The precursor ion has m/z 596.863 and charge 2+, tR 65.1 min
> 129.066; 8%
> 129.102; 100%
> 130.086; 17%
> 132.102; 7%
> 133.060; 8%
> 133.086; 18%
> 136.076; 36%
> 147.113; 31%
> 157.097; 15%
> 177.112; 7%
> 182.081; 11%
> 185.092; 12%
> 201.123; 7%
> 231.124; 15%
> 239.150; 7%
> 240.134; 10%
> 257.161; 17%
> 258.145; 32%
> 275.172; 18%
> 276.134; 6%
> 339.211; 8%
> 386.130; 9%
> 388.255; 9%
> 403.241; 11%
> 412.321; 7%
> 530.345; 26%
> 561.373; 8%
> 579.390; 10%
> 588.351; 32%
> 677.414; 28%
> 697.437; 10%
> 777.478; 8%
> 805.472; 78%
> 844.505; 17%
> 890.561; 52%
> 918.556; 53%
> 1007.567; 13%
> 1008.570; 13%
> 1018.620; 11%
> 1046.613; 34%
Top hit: RLFLFQIQK
Confidence in the match: 0.99
Chemical formula: C58H93N15O12
Theoretical neutral mass: 1191.7128 Da
Share of listed intensity explained: 70%
Bonds covered: 5 of 8
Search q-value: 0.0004
Protein match: Zinc finger TRAF-type-containing protein 1 (ZFTRAF1, P0DTL6)
Position in protein: 396-404
Species: Homo sapiens
Residues the ladder does not order: R1-L4
Fragment ions:
147.113	y1+
275.172	y2+
388.255	y3+
530.345	b4+
677.414	b5+
339.211	b5++
805.472	b6+
403.241	b6++
918.556	b7+
1046.613	b8+
129.102	y1-H2O+
130.086	y1-NH3+
258.145	y2-NH3+
257.161	b4-NH3++
777.478	a6+
890.561	a7+
1018.620	a8+
588.351	precursor-NH3++
276.134	int(FQ)

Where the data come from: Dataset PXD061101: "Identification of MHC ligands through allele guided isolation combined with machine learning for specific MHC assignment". Biological source: Homo sapiens. Experimental condition: strain: LP-1; material: cell line MHC class I immunopeptides; extract: 50% acetonitrile C18 elution. The peptides were analyzed without enzymatic digestion. Precursors were fragmented using HCD; instrument: Q Exactive.